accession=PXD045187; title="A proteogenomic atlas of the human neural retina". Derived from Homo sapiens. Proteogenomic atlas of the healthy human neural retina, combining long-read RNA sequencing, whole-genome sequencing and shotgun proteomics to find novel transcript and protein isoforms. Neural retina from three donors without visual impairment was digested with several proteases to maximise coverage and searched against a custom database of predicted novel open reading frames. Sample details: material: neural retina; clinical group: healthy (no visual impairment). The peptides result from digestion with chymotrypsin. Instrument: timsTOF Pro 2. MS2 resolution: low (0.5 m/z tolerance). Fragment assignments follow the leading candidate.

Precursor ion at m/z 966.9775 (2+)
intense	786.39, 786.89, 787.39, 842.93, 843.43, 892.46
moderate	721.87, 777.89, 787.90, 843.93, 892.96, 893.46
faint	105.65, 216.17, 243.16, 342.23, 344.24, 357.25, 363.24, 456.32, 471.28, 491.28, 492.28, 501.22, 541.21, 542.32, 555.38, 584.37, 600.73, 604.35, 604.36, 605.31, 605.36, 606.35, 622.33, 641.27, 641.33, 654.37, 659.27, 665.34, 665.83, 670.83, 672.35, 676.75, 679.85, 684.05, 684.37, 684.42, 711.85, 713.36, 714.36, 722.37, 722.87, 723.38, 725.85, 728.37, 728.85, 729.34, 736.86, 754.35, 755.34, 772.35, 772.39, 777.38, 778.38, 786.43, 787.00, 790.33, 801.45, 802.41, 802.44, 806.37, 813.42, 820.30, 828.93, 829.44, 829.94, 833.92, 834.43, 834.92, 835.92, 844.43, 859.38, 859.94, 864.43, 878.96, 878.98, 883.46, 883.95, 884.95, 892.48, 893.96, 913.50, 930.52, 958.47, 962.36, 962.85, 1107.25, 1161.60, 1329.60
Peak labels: 491.28 (y4), 604.36 (y5), 1161.60 (y10), 501.22 (b5), 659.27 (b7), 772.39 (b8), 859.38 (b9), 1329.60 (b13), 665.34 (b13++), 721.87 (b14++), 786.39 (b15++), 842.93 (b16++), 892.46 (b17++), 344.24 (y3-H2O), 541.21 (b6-NH3), 641.27 (b7-H2O), 754.35 (b8-H2O), 492.28 (y4 M+1), 605.31 (y5 M+1)
Likeliest peptide: DVDGNGTISKNEVLEIVM [99%]
Mods: none; Elemental formula: C81H137N21O31S; Calculated mass: 1931.9510 Da; Mass error: -5.5 ppm; Backbone bonds with an ion: 9 of 17; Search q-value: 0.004; From protein: Recoverin (RCVRN, P35243); Neutral mass: 1931.940 Da; Peptide ends: one end was not made by the enzyme; Order not shown by the fragments: D1-N5, G6-T7, K10-V13